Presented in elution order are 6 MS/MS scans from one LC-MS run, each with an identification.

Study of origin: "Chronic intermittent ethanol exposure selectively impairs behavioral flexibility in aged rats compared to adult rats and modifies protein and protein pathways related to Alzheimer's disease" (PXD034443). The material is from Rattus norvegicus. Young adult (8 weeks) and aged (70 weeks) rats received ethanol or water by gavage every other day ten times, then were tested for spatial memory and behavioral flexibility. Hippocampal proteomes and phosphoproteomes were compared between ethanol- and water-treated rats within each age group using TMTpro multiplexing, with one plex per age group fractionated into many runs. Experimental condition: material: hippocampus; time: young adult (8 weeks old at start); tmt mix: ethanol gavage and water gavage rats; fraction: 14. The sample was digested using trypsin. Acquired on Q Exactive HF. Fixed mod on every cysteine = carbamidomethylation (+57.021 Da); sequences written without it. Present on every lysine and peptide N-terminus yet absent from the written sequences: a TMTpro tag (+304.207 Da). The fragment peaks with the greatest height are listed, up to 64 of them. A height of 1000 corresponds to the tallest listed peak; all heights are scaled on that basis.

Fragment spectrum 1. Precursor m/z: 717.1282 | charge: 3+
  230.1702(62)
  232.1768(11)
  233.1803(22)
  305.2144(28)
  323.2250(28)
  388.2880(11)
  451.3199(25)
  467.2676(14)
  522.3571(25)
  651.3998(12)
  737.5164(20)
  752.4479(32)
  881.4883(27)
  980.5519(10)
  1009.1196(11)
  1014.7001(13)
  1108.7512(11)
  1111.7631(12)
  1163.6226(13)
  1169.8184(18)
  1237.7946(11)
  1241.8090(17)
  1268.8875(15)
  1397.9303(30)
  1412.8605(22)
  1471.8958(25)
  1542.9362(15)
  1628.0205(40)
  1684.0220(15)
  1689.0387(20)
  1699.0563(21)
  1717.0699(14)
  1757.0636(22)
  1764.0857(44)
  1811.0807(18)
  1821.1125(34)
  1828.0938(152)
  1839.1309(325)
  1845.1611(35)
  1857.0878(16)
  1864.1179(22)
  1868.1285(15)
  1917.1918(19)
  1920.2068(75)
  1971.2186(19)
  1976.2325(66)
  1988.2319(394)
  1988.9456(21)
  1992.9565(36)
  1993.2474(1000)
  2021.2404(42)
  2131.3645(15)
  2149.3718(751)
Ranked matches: {"KKVETEAK": 0.90}
Formula: C72[13C]28H173N15[15N]8O26
Calculated mass: 2148.3624 Da
Assignments:
  230.1702(62) ?
  232.1768(11) ?
  233.1803(22) ?
  305.2144(28) intact tag
  323.2250(28) ?
  388.2880(11) ?
  451.3199(25) y1
  467.2676(14) ?
  522.3571(25) y2
  651.3998(12) y3
  737.5164(20) b1
  752.4479(32) y4
  881.4883(27) y5
  980.5519(10) y6
  1009.1196(11) ?
  1014.7001(13) ?
  1108.7512(11) ?
  1111.7631(12) ?
  1163.6226(13) ?
  1169.8184(18) b2
  1237.7946(11) ?
  1241.8090(17) ?
  1268.8875(15) b3
  1397.9303(30) b4
  1412.8605(22) y7
  1471.8958(25) ?
  1542.9362(15) ?
  1628.0205(40) b6
  1684.0220(15) ?
  1689.0387(20) ?
  1699.0563(21) b7
  1717.0699(14) ?
  1757.0636(22) ?
  1764.0857(44) ?
  1811.0807(18) ?
  1821.1125(34) ?
  1828.0938(152) ?
  1839.1309(325) ?
  1845.1611(35) ?
  1857.0878(16) ?
  1864.1179(22) ?
  1868.1285(15) ?
  1917.1918(19) ?
  1920.2068(75) ?
  1971.2186(19) ?
  1976.2325(66) ?
  1988.2319(394) ?
  1988.9456(21) ?
  1992.9565(36) ?
  1993.2474(1000) ?
  2021.2404(42) ?
  2131.3645(15) ?
  2149.3718(751) p

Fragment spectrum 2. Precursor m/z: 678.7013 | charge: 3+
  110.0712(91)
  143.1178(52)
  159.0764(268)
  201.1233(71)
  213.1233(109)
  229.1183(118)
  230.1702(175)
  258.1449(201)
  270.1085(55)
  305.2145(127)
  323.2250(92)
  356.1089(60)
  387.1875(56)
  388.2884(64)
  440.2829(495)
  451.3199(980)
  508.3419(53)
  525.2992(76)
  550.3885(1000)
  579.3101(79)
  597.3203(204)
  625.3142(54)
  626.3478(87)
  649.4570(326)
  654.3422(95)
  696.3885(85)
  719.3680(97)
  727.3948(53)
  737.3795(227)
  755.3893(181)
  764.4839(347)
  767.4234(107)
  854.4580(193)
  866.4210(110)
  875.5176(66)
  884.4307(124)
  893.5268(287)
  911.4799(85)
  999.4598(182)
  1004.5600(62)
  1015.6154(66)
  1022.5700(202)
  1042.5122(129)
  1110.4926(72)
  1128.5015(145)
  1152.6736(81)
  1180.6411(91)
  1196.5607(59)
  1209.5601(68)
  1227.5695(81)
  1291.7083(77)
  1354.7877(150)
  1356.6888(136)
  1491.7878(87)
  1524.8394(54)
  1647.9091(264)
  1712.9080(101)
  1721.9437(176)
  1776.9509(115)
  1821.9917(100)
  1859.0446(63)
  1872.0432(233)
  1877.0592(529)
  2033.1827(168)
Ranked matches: {"SAVEYGTEEDVVK": 0.99}
Formula: C77[13C]14H146N16[15N]4O31
Calculated mass: 2033.0814 Da
Assignments:
  110.0712(91) ?
  143.1178(52) ?
  159.0764(268) ?
  201.1233(71) ?
  213.1233(109) ?
  229.1183(118) ?
  230.1702(175) ?
  258.1449(201) ?
  270.1085(55) ?
  305.2145(127) intact tag
  323.2250(92) ?
  356.1089(60) ?
  387.1875(56) ?
  388.2884(64) ?
  440.2829(495) ?
  451.3199(980) y1
  508.3419(53) ?
  525.2992(76) ?
  550.3885(1000) y2
  579.3101(79) ?
  597.3203(204) ?
  625.3142(54) ?
  626.3478(87) ?
  649.4570(326) y3
  654.3422(95) ?
  696.3885(85) ?
  719.3680(97) ?
  727.3948(53) ?
  737.3795(227) ?
  755.3893(181) ?
  764.4839(347) y4
  767.4234(107) ?
  854.4580(193) b5
  866.4210(110) ?
  875.5176(66) y5-H2O
  884.4307(124) ?
  893.5268(287) y5
  911.4799(85) b6
  999.4598(182) ?
  1004.5600(62) y6-H2O
  1015.6154(66) ?
  1022.5700(202) y6
  1042.5122(129) ?
  1110.4926(72) ?
  1128.5015(145) ?
  1152.6736(81) ?
  1180.6411(91) y8
  1196.5607(59) ?
  1209.5601(68) ?
  1227.5695(81) ?
  1291.7083(77) ?
  1354.7877(150) ?
  1356.6888(136) ?
  1491.7878(87) ?
  1524.8394(54) ?
  1647.9091(264) ?
  1712.9080(101) ?
  1721.9437(176) ?
  1776.9509(115) ?
  1821.9917(100) ?
  1859.0446(63) ?
  1872.0432(233) ?
  1877.0592(529) ?
  2033.1827(168) ?

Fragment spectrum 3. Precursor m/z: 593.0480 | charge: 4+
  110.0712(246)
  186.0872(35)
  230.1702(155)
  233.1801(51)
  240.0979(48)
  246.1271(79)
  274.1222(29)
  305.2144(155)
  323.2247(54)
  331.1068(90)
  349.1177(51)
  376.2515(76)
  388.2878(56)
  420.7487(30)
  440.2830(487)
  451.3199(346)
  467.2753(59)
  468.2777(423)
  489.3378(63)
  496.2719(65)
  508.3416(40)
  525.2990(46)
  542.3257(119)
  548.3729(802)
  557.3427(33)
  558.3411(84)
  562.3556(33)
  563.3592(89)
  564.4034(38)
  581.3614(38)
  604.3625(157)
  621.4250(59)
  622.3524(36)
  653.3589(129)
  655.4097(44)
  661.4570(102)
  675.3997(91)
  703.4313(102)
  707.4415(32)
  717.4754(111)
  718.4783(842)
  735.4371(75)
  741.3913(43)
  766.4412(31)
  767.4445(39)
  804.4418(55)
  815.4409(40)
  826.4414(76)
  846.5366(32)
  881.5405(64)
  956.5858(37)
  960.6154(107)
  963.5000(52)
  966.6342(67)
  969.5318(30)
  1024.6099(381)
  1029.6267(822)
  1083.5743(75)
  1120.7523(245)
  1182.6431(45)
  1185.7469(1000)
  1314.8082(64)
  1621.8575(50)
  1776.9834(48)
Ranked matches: {"ALDAEEEACLHSCAGK": 0.90}
Formula: C86[13C]14H163N23[15N]4O34S2
Calculated mass: 2368.1648 Da
Assignments:
  110.0712(246) imm(H)
  186.0872(35) ?
  230.1702(155) ?
  233.1801(51) ?
  240.0979(48) ?
  246.1271(79) ?
  274.1222(29) ?
  305.2144(155) intact tag
  323.2247(54) ?
  331.1068(90) ?
  349.1177(51) ?
  376.2515(76) b1
  388.2878(56) ?
  420.7487(30) ?
  440.2830(487) ?
  451.3199(346) y1
  467.2753(59) ?
  468.2777(423) ?
  489.3378(63) b2
  496.2719(65) ?
  508.3416(40) y2
  525.2990(46) ?
  542.3257(119) ?
  548.3729(802) ?
  557.3427(33) ?
  558.3411(84) ?
  562.3556(33) y3-NH3
  563.3592(89) ?
  564.4034(38) ?
  581.3614(38) ?
  604.3625(157) b3
  621.4250(59) ?
  622.3524(36) ?
  653.3589(129) ?
  655.4097(44) ?
  661.4570(102) ?
  675.3997(91) b4
  703.4313(102) ?
  707.4415(32) ?
  717.4754(111) ?
  718.4783(842) ?
  735.4371(75) ?
  741.3913(43) ?
  766.4412(31) ?
  767.4445(39) ?
  804.4418(55) b5
  815.4409(40) ?
  826.4414(76) y5
  846.5366(32) ?
  881.5405(64) ?
  956.5858(37) ?
  960.6154(107) ?
  963.5000(52) y6
  966.6342(67) ?
  969.5318(30) ?
  1024.6099(381) ?
  1029.6267(822) ?
  1083.5743(75) ?
  1120.7523(245) ?
  1182.6431(45) ?
  1185.7469(1000) ?
  1314.8082(64) ?
  1621.8575(50) ?
  1776.9834(48) ?

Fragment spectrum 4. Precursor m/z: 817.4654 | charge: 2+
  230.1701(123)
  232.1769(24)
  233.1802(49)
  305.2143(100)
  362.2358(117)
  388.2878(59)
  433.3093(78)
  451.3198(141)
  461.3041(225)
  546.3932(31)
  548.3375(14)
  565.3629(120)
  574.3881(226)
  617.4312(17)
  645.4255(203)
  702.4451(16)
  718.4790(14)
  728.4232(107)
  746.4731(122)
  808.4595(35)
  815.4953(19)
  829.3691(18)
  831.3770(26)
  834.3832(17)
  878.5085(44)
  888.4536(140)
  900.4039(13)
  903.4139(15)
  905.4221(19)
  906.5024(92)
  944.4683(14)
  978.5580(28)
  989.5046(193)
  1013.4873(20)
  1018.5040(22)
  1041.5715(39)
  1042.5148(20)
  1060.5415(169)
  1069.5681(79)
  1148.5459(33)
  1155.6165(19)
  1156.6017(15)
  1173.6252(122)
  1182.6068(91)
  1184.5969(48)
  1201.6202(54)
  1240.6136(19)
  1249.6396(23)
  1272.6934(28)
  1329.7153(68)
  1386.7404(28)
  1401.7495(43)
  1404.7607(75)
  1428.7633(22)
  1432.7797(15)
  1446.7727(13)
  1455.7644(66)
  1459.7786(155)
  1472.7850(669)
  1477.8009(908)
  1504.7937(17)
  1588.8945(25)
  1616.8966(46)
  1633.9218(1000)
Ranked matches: {"GVLATCYNK": 0.99}
Formula: C60[13C]14H122N14[15N]4O20S
Calculated mass: 1632.9155 Da
Assignments:
  230.1701(123) ?
  232.1769(24) ?
  233.1802(49) ?
  305.2143(100) intact tag
  362.2358(117) b1
  388.2878(59) ?
  433.3093(78) a2
  451.3198(141) y1
  461.3041(225) b2
  546.3932(31) a3
  548.3375(14) y2-NH3
  565.3629(120) y2
  574.3881(226) b3
  617.4312(17) a4
  645.4255(203) b4
  702.4451(16) ?
  718.4790(14) a5
  728.4232(107) y3
  746.4731(122) b5
  808.4595(35) p-H2O²⁺
  815.4953(19) ?
  829.3691(18) ?
  831.3770(26) ?
  834.3832(17) ?
  878.5085(44) a6
  888.4536(140) y4
  900.4039(13) ?
  903.4139(15) ?
  905.4221(19) ?
  906.5024(92) b6
  944.4683(14) ?
  978.5580(28) ?
  989.5046(193) y5
  1013.4873(20) ?
  1018.5040(22) ?
  1041.5715(39) a7
  1042.5148(20) ?
  1060.5415(169) y6
  1069.5681(79) b7
  1148.5459(33) ?
  1155.6165(19) y7-H2O
  1156.6017(15) y7-NH3
  1173.6252(122) y7
  1182.6068(91) ?
  1184.5969(48) ?
  1201.6202(54) ?
  1240.6136(19) ?
  1249.6396(23) ?
  1272.6934(28) y8
  1329.7153(68) ?
  1386.7404(28) ?
  1401.7495(43) ?
  1404.7607(75) ?
  1428.7633(22) ?
  1432.7797(15) ?
  1446.7727(13) ?
  1455.7644(66) ?
  1459.7786(155) ?
  1472.7850(669) ?
  1477.8009(908) ?
  1504.7937(17) ?
  1588.8945(25) ?
  1616.8966(46) ?
  1633.9218(1000) p

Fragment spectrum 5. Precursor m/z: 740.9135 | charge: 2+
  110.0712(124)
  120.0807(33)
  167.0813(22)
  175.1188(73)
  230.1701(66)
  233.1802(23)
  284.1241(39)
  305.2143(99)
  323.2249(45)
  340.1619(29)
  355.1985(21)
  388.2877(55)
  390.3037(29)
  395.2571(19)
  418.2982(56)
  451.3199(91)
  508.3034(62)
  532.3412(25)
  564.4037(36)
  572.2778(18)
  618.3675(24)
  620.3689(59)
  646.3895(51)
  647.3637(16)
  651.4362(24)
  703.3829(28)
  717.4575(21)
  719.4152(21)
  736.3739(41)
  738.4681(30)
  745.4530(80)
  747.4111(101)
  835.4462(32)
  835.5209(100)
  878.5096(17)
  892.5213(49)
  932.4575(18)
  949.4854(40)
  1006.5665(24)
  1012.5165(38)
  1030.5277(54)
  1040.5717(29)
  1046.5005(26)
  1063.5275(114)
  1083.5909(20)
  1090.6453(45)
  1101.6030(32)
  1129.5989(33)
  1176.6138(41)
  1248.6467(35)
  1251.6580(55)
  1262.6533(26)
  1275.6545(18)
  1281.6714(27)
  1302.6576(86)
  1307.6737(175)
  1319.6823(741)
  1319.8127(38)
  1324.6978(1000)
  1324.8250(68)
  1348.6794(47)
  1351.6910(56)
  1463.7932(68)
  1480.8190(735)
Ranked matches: {"LNNVFNTQAR": 0.90}
Formula: C58[13C]7H106N18[15N]2O19
Calculated mass: 1479.8119 Da
Assignments:
  110.0712(124) ?
  120.0807(33) imm(F)
  167.0813(22) ?
  175.1188(73) y1
  230.1701(66) ?
  233.1802(23) ?
  284.1241(39) ?
  305.2143(99) intact tag
  323.2249(45) ?
  340.1619(29) ?
  355.1985(21) ?
  388.2877(55) ?
  390.3037(29) a1
  395.2571(19) ?
  418.2982(56) b1
  451.3199(91) ?
  508.3034(62) ?
  532.3412(25) b2
  564.4037(36) ?
  572.2778(18) y5-NH3
  618.3675(24) ?
  620.3689(59) ?
  646.3895(51) b3
  647.3637(16) ?
  651.4362(24) ?
  703.3829(28) ?
  717.4575(21) a4
  719.4152(21) ?
  736.3739(41) y6
  738.4681(30) ?
  745.4530(80) b4
  747.4111(101) ?
  835.4462(32) y7
  835.5209(100) ?
  878.5096(17) ?
  892.5213(49) b5
  932.4575(18) y8-NH3
  949.4854(40) y8
  1006.5665(24) b6
  1012.5165(38) ?
  1030.5277(54) ?
  1040.5717(29) ?
  1046.5005(26) y9-NH3
  1063.5275(114) y9
  1083.5909(20) ?
  1090.6453(45) ?
  1101.6030(32) ?
  1129.5989(33) ?
  1176.6138(41) ?
  1248.6467(35) ?
  1251.6580(55) ?
  1262.6533(26) ?
  1275.6545(18) ?
  1281.6714(27) ?
  1302.6576(86) ?
  1307.6737(175) ?
  1319.6823(741) ?
  1319.8127(38) ?
  1324.6978(1000) ?
  1324.8250(68) ?
  1348.6794(47) ?
  1351.6910(56) ?
  1463.7932(68) ?
  1480.8190(735) p

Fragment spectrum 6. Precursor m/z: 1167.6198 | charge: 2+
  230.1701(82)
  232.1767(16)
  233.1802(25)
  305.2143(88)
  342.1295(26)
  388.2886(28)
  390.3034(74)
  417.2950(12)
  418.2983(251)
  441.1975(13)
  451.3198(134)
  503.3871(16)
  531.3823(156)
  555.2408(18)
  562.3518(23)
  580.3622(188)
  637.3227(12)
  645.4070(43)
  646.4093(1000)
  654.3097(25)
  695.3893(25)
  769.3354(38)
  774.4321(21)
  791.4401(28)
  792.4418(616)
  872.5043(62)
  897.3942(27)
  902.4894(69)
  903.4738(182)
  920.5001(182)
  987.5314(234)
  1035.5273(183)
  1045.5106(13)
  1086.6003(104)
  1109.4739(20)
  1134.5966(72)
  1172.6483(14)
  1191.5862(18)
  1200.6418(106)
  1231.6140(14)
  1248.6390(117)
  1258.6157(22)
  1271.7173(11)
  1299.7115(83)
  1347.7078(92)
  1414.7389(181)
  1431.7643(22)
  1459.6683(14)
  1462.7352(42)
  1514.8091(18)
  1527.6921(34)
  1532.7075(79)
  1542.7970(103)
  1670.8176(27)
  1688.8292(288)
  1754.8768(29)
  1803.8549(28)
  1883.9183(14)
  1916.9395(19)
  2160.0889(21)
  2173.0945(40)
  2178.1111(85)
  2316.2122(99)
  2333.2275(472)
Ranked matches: {"LLDPEDVNVDQPDEK": 0.99}
Formula: C89[13C]14H166N20[15N]4O36
Calculated mass: 2333.2248 Da
Assignments:
  230.1701(82) ?
  232.1767(16) ?
  233.1802(25) ?
  305.2143(88) intact tag
  342.1295(26) DPE internal
  388.2886(28) ?
  390.3034(74) a1
  417.2950(12) ?
  418.2983(251) b1
  441.1975(13) PEDV internal
  451.3198(134) y1
  503.3871(16) a2
  531.3823(156) b2
  555.2408(18) PEDVN internal
  562.3518(23) y2-H2O
  580.3622(188) y2
  637.3227(12) ?
  645.4070(43) ?
  646.4093(1000) b3
  654.3097(25) PEDVNV internal
  695.3893(25) y3
  769.3354(38) ?
  774.4321(21) y4-H2O
  791.4401(28) ?
  792.4418(616) y4
  872.5043(62) b5
  897.3942(27) ?
  902.4894(69) y5-H2O
  903.4738(182) y5-NH3
  920.5001(182) y5
  987.5314(234) b6
  1035.5273(183) y6
  1045.5106(13) ?
  1086.6003(104) b7
  1109.4739(20) ?
  1134.5966(72) y7
  1172.6483(14) a8
  1191.5862(18) ?
  1200.6418(106) b8
  1231.6140(14) y8-NH3
  1248.6390(117) y8
  1258.6157(22) ?
  1271.7173(11) a9
  1299.7115(83) b9
  1347.7078(92) y9
  1414.7389(181) b10
  1431.7643(22) ?
  1459.6683(14) ?
  1462.7352(42) y10
  1514.8091(18) a11
  1527.6921(34) ?
  1532.7075(79) ?
  1542.7970(103) b11
  1670.8176(27) y12-H2O
  1688.8292(288) y12
  1754.8768(29) b13
  1803.8549(28) y13
  1883.9183(14) b14
  1916.9395(19) y14
  2160.0889(21) ?
  2173.0945(40) ?
  2178.1111(85) ?
  2316.2122(99) ?
  2333.2275(472) ?